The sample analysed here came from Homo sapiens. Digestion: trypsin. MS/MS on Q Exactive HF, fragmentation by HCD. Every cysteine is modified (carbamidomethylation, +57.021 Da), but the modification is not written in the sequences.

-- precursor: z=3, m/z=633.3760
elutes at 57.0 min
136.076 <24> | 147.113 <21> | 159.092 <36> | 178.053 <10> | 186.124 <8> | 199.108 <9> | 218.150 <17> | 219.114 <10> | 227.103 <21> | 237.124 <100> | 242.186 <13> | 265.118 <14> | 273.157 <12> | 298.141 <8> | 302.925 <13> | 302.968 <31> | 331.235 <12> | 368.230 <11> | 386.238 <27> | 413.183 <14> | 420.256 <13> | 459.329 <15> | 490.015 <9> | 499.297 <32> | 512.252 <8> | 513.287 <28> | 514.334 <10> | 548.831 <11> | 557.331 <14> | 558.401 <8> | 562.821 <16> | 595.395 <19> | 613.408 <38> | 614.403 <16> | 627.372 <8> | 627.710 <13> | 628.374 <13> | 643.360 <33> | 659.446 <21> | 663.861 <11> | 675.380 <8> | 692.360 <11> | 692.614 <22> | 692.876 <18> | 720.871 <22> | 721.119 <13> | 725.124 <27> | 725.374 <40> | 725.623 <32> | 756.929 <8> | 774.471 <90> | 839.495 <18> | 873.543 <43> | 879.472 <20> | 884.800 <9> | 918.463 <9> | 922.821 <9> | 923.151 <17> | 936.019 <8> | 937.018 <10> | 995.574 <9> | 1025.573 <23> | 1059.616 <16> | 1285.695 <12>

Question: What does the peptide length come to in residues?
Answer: 17 residues long.

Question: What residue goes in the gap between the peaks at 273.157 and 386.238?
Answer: The spacing of 113.081 matches leucine or isoleucine (L/I), whose residue mass is 113.084.

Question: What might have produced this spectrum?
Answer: SGKLKVPEWVDTVKLAK
Estimated confidence: very high
Competing matches: none in contention

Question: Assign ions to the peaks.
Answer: y1 at 147.113, immonium W at 159.092, int. GK at 186.124, int. PE-CO at 199.108, y2 at 218.150, int. PE at 227.103, int. KL at 242.186, b3 at 273.157, y3 at 331.235, b4-H2O at 368.230, b4 at 386.238, int. PEW at 413.183, b8²⁺ at 420.256, y4 at 459.329, int. VPEW at 512.252, b9²⁺ at 513.287, b5 at 514.334, y5 at 558.401, b10²⁺ at 562.821, b6-H2O at 595.395, b6 at 613.408, prec-H2O³⁺ at 627.372, prec-NH3³⁺ at 627.710, y11²⁺ at 643.360, y6 at 659.446, y13²⁺ at 756.929, y7 at 774.471, b8 at 839.495, y8 at 873.543, b9 at 1025.573, y9 at 1059.616, y11 at 1285.695